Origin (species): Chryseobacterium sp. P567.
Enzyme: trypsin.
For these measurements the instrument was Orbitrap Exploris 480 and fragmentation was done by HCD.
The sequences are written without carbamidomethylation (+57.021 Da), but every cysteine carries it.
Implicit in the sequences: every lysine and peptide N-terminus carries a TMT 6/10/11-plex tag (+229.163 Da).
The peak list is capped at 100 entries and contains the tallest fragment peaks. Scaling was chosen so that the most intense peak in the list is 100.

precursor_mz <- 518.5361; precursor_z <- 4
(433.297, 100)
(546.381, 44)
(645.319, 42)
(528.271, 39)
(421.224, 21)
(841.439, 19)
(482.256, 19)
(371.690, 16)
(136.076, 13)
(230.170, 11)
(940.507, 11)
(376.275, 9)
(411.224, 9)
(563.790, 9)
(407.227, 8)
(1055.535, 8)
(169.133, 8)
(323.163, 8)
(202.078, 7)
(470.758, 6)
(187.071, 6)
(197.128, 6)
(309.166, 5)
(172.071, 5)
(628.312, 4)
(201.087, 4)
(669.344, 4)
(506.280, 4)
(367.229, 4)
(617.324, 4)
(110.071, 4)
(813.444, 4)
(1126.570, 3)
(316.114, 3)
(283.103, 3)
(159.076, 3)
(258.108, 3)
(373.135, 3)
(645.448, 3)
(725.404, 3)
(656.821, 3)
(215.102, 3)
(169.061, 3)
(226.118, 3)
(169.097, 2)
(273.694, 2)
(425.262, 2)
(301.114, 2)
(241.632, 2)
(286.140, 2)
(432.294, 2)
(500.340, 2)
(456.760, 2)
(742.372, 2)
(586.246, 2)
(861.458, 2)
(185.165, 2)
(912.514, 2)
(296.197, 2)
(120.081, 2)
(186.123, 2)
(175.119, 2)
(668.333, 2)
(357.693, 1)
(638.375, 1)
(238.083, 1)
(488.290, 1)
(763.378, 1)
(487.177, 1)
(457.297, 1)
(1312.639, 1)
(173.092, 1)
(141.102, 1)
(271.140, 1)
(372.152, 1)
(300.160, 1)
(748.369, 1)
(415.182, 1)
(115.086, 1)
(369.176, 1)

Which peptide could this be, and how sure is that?
HDYPVVDAEGNVIGK
Reliability: near certain

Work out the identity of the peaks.
110.071 H immonium, 136.076 Y immonium, 159.076 int(DA-CO), 169.133 int(PV-CO), 172.071 int(GN), 173.092 int(AE-CO), 187.071 int(DA), 197.128 int(PV), 201.087 int(AE), 215.102 int(VD), 230.170 whole tag, 241.632 b2^2, 258.108 int(AEG), 271.140 int(GNV), 273.694 y3^2, 283.103 int(EGN-H2O), 286.140 int(VDA), 296.197 int(PVV), 301.114 int(EGN), 316.114 int(DAE), 323.163 b3^2, 367.229 b1, 371.690 b4^2, 372.152 int(AEGN), 373.135 int(DAEG), 376.275 y1, 411.224 int(PVVD), 415.182 int(VDAE), 421.224 b5^2, 433.297 y2, 470.758 b6^2, 482.256 b2, 528.271 b7^2, 546.381 y3, 563.790 b8^2, 617.324 a3, 628.312 b9^2, 645.319 b3, 645.448 y4, 656.821 b10^2, 742.372 b4, 763.378 b12^2, 813.444 a5, 841.439 b5, 912.514 a6, 940.507 b6, 1055.535 b7, 1126.570 b8, 1312.639 b10

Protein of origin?
Aminomethyltransferase (gcvT, A0A0N0IXK9, Chryseobacterium indologenes), residues 295 to 309; number of other genes with the same peptide: 1.

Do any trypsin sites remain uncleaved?
Count: 0.

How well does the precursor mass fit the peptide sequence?
That is an error of +0.1 ppm, since the calculated m/z is 518.5361.

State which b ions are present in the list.
b1, b2, b3, b4, b5, b6, b7, b8, b9, b10 and b12.